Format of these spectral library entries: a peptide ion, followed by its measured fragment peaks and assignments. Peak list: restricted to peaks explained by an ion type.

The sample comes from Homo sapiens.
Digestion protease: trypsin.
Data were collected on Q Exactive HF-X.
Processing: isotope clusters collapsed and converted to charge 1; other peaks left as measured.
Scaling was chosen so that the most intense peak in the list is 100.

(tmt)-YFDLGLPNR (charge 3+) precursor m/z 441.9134
112.087 [2][imm(R-NH3)] 120.081 [19][imm(F)] 136.076 [2][imm(Y)] 157.108 [1][y1-H2O] 158.092 [5][y1-NH3]
175.119 [36][y1] 183.149 [20][int. LP-CO] 184.108 [1][int. PN-CO] 193.611 [16][y3 2+] 211.144 [6][int. LP]
212.103 [8][int. PN] 230.170 [31][tag ion] 272.135 [13][y2-NH3] 289.162 [12][y2] 365.238 [10][a1]
368.204 [5][y3-H2O] 369.188 [21][y3-NH3] 386.214 [87][y3] 393.233 [23][b1] 499.299 [6][y4]
512.307 [5][a2] 540.302 [16][b2] 556.321 [30][y5] 655.329 [100][b3] 740.418 [2][a4]
768.413 [15][b4] 797.439 [1][a5] 807.425 [2][b5-H2O] 825.435 [29][b5]
Estimated confidence: 0.99

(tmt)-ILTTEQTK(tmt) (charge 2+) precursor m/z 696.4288
101.071 [7][imm(Q)] 102.055 [7][imm(E)] 230.170 [79][tag ion] 315.259 [21][a1] 343.254 [35][b1]
376.276 [16][y1] 428.344 [3][a2] 456.339 [17][b2] 477.324 [11][y2] 557.386 [9][b3]
605.383 [11][y3] 658.434 [3][b4] 687.427 [3][prec-H2O 2+] 734.427 [7][y4] 759.483 [2][a5]
787.478 [10][b5] 835.473 [10][y5] 915.537 [6][b6] 936.521 [16][y6] 1016.583 [2][b7]
1049.605 [21][y7] 1391.853 [100][prec]
Estimated confidence: 0.99

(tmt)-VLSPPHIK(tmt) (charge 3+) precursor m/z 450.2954
110.071 [76][imm(H)] 230.170 [100][tag ion] 301.244 [8][a1] 329.240 [18][b1] 376.276 [71][y1]
442.323 [29][b2] 489.360 [45][y2] 501.361 [5][a3] 511.345 [34][b3-H2O] 529.355 [89][b3]
820.525 [3][y5]
Estimated confidence: 0.99

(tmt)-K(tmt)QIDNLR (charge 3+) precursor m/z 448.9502
101.071 [5][imm(Q)] 112.087 [11][imm(R-NH3)] 157.108 [4][y1-H2O] 158.092 [26][y1-NH3] 175.119 [77][y1]
230.170 [70][tag ion] 385.219 [4][y3-NH3] 402.246 [28][y3] 559.433 [9][a1] 715.486 [19][b2]
758.414 [7][y6] 800.575 [12][a3] 828.569 [22][b3] 943.597 [48][b4] 1057.641 [31][b5]
1344.835 [100][prec]
Estimated confidence: 0.95

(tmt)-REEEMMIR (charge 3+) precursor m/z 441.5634
102.055 [16][imm(E)] 104.053 [14][imm(M)] 112.087 [15][imm(R-NH3)] 157.108 [4][y1-H2O] 158.093 [20][y1-NH3]
175.119 [100][y1] 193.639 [4][b1 2+] 230.170 [65][tag ion] 271.177 [9][y2-NH3] 288.203 [9][y2]
419.243 [15][y3] 498.287 [6][b2-NH3] 550.285 [10][y4] 627.330 [6][b3-NH3] 644.359 [4][b3]
679.328 [5][y5] 745.405 [9][a4] 756.373 [4][b4-NH3] 773.399 [23][b4] 876.445 [10][a5]
904.439 [18][b5] 1007.485 [4][a6] 1035.479 [8][b6] 1322.675 [32][prec]
Estimated confidence: 0.99